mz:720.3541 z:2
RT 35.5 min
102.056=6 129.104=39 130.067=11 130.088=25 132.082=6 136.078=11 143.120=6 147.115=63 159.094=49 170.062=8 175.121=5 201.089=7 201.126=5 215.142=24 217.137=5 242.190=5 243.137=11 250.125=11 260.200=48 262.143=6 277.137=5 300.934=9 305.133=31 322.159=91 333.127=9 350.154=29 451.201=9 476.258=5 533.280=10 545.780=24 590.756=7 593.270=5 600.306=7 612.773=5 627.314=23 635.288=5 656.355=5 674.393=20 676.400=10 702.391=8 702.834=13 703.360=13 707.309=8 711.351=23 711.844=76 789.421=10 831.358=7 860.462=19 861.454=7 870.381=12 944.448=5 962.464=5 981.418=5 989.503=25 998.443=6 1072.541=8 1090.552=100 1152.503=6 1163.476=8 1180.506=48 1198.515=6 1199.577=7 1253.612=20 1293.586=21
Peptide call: WYTEADREEIK (near certain, 99%)
Calculated mass: 1438.6729 Da
Precursor error: +14.4 ppm
Matched intensity: 76%
Backbone bonds with an ion: 8 of 10
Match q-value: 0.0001
Protein match: Alpha/beta hydrolase (RAK27_16000, A0AAW9K2T4)
Taxon: Carnobacterium maltaromaticum
Observed mass: 1438.694 Da
Annotation:
Imm-E	102.056
y(1)-H2O	129.104
y(1)-NH3	130.088
Imm-Y	136.078
y(1)	147.115
Imm-W	159.094
int(EA)	201.089
int(EI-CO)	215.142
y(2)-H2O	242.190
int(EI)	243.137
y(2)	260.200
a(2)	322.159
b(2)	350.154
b(3)	451.201
y(9) 2+	545.780
b(9) 2+	590.756
y(10) 2+	627.314
y(5)	674.393
prec-H2O 2+	711.351
prec-NH3 2+	711.844
y(6)	789.421
y(7)	860.462
y(8)	989.503
y(9)-H2O	1072.541
y(9)	1090.552
a(9)	1152.503
b(9)-NH3	1163.476
b(9)	1180.506
y(10)	1253.612
b(10)	1293.586

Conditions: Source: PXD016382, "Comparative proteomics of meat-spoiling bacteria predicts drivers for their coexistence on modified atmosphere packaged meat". Recorded for this sample: material: bacterial cells; medium: meat simulation medium; time: exponential growth phase. Cleaved with trypsin. MS instrument: Q Exactive HF-X | fragmentation: HCD.